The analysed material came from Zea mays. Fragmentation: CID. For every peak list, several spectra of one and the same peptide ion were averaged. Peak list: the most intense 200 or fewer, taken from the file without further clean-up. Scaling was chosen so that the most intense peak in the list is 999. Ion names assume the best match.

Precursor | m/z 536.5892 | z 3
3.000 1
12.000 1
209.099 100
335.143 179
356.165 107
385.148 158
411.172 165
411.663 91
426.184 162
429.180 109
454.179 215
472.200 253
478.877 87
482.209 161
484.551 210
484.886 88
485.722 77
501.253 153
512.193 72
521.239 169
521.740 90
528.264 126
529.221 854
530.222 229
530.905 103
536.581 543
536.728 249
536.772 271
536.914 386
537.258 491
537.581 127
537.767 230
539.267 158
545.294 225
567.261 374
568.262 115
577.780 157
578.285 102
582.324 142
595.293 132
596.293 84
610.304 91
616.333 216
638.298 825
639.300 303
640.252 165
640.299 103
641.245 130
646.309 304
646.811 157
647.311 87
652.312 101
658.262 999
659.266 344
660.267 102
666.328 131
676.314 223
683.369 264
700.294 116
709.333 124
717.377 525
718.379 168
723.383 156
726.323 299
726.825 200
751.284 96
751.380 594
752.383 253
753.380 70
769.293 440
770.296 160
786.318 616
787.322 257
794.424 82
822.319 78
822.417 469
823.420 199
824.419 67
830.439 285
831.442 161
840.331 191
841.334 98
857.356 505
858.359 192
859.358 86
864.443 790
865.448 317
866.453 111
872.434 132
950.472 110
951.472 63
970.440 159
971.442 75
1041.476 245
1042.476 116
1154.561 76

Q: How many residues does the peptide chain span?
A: Number of residues: 14.

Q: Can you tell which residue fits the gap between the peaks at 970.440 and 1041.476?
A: A residue mass of 71.037, that of alanine (A), matches the observed gap of 71.036.

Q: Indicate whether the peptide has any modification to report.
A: Yes, specifically carbamidomethylation on C3 and carbamidomethylation on C13.

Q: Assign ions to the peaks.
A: 335.143 y2, 385.148 y6-NH3(2+), 411.172 internal-C(+57.02)HI, 426.184 a4, 429.180 y7(2+), 454.179 b4, 472.200 y3, 482.209 internal-C(+57.02)HIA, 484.551 y12(3+), 484.886 y12(3+) 13C, 485.722 y8(2+), 512.193 y4-NH3, 521.239 y9(2+), 521.740 y9(2+) 13C, 529.221 y4, 530.222 y4 13C, 530.905 p-NH3(3+), 536.581 p(3+), 536.914 p(3+) 13C, 537.258 p(3+) 13C2, 539.267 a5, 567.261 b5, 568.262 b5 13C, 577.780 y10(2+), 578.285 y10(2+) 13C, 610.304 a6, 638.298 b6, 639.300 b6 13C, 640.252 y5-H2O, 640.299 b6 13C2, 641.245 y5-H2O 13C, 646.309 y11(2+), 646.811 y11(2+) 13C, 647.311 y11(2+) 13C2, 658.262 y5, 659.266 y5 13C, 660.267 y5 13C2, 723.383 a7, 726.323 y12(2+), 726.825 y12(2+) 13C, 751.380 b7, 752.383 b7 13C, 753.380 b7 13C2, 769.293 y6-NH3, 770.296 y6-NH3 13C, 786.318 y6, 787.322 y6 13C, 794.424 a8, 822.417 b8, 823.420 b8 13C, 824.419 b8 13C2, 840.331 y7-NH3, 841.334 y7-NH3 13C, 857.356 y7, 858.359 y7 13C, 859.358 y7 13C2, 950.472 b9, 951.472 b9 13C, 970.440 y8, 971.442 y8 13C, 1041.476 y9, 1042.476 y9 13C, 1154.561 y10

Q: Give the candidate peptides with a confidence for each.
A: GVC(+57.02)HIALAQEGHC(+57.02)R, very high, 99%